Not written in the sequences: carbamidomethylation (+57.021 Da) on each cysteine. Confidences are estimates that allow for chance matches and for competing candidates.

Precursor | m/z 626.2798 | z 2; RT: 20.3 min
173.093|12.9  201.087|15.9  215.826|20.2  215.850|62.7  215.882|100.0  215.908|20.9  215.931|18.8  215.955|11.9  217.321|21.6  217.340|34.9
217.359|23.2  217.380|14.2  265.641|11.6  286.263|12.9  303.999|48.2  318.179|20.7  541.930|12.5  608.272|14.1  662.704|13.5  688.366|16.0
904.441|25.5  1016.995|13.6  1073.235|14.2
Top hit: AEM[Oxidation]TDAEGLGNK (confidence 90%)
Mods: oxidation on M3; Calculated mass: 1250.5449 Da; Backbone bonds with an ion: 4 of 11; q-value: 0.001; Species: Danio rerio; Observed mass: 1250.545 Da
Peak labels:
173.093|12.9[a_2]  201.087|15.9[b_2]  215.826|20.2[unassigned]  215.850|62.7[unassigned]  215.882|100.0[unassigned]  215.908|20.9[unassigned]  215.931|18.8[unassigned]  215.955|11.9[unassigned]  217.321|21.6[unassigned]  217.340|34.9[unassigned]
217.359|23.2[unassigned]  217.380|14.2[unassigned]  265.641|11.6[unassigned]  286.263|12.9[unassigned]  303.999|48.2[unassigned]  318.179|20.7[y_3]  541.930|12.5[unassigned]  608.272|14.1[unassigned]  662.704|13.5[unassigned]  688.366|16.0[y_7]
904.441|25.5[y_9]  1016.995|13.6[unassigned]  1073.235|14.2[unassigned]

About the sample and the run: The sample was taken from Danio rerio. Sample conditions: material: photoreceptor outer segments (retina); genotype: wild type sibling; time: adult, 5 months; extract: sucrose gradient enriched outer segments. Proteolytic enzyme: trypsin. Instrument: Q Exactive HF, HCD.